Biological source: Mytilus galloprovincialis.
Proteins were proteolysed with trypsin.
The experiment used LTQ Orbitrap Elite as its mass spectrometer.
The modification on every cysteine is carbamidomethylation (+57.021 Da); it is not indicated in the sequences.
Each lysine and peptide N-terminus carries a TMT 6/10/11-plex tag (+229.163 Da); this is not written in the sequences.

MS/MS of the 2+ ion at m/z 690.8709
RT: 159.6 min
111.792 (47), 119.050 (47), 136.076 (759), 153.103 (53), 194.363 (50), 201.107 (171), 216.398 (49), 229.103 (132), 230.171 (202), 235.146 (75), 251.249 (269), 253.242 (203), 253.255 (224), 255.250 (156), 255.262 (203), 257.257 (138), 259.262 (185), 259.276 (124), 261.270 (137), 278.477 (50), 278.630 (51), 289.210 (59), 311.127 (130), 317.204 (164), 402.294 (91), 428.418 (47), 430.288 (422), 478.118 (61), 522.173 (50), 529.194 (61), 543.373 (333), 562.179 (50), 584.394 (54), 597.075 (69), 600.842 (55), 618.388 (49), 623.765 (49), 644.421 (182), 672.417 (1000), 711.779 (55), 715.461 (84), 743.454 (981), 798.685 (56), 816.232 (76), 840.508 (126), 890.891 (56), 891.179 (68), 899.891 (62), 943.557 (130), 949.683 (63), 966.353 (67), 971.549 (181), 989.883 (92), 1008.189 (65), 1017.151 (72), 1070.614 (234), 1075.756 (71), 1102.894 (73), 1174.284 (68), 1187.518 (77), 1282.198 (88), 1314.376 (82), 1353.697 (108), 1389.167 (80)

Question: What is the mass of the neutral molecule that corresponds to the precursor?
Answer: It comes to 1379.727 Da, via (m/z − 1.00728) × 2.

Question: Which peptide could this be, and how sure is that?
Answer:
1. SLIEAPMVYE 99%

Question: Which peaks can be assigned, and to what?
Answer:
mz,ion
136.076,immonium Y
201.107,int PM-CO
229.103,int PM
230.171,tag ion
289.210,a1
311.127,y2
317.204,b1
402.294,a2
430.288,b2
543.373,b3
644.421,a4
672.417,b4
715.461,a5
743.454,b5
840.508,b6
943.557,a7
971.549,b7
1070.614,b8